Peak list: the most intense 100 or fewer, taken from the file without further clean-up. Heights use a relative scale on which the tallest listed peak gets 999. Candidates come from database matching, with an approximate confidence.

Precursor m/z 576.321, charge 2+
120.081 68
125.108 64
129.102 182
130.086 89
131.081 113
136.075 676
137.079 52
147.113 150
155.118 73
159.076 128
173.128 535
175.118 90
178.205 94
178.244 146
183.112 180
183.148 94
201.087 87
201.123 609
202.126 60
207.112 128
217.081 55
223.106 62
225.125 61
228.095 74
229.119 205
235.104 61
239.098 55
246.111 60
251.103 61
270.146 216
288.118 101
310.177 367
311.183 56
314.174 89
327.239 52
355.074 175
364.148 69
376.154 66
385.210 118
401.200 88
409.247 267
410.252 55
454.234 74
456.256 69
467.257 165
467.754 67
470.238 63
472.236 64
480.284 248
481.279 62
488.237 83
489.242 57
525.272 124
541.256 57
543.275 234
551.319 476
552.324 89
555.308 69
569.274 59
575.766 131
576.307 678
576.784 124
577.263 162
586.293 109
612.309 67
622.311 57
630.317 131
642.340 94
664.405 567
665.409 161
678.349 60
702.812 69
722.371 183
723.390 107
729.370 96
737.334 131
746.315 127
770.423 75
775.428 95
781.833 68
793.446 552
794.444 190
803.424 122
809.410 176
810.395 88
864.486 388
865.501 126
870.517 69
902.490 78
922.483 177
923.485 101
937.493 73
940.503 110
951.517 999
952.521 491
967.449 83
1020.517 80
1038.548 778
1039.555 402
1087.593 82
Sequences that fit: {"LSSAELAAVYK": "firm"}
PTMs: none
Calculated mass: 1150.6234 Da
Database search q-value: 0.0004
Protein match: Uncharacterized protein (I4F81_006518, A0ACC3C1X4)
Position in protein: 287-297
Explained peaks: 951.517 y9+, 1038.548 y10+, 136.075 immonium Y, 201.123 b2+, 664.405 y6+, 793.446 y7+, 173.128 a2+, 952.521 y9+ M+1, 551.319 y5+, 1039.555 y10+ M+1, 864.486 y8+, 310.177 y2+, 409.247 y3+, 480.284 y4+, 270.146 b3-H2O+, 794.444 y7+ M+1, 129.102 y1-H2O+, 183.112 b2-H2O+, 467.257 y9-H2O++, 665.409 y6+ M+1, 147.113 y1+, 159.076 internal SA, 385.210 internal AELA, 131.081 internal SA-CO, 288.118 internal SAE, 314.174 internal AEL, 130.086 y1-NH3+, 552.324 y5+ M+1, 201.087 internal AE, 488.237 b5+, 467.754 y9-H2O++ M+1, 246.111 internal SSA, 202.126 b2+ M+1, 489.242 b5+ M+1, 311.183 y2+ M+1, 410.252 y3+ M+1, 137.079 immonium Y M+1

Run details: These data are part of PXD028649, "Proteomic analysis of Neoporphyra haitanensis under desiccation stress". The analysed material came from Pyropia haitanensis. Sample details: material: thalli; treatment: hydrated (control). Cleavage enzyme: trypsin. MS2 spectra: HCD, acquired on Orbitrap Fusion Lumos.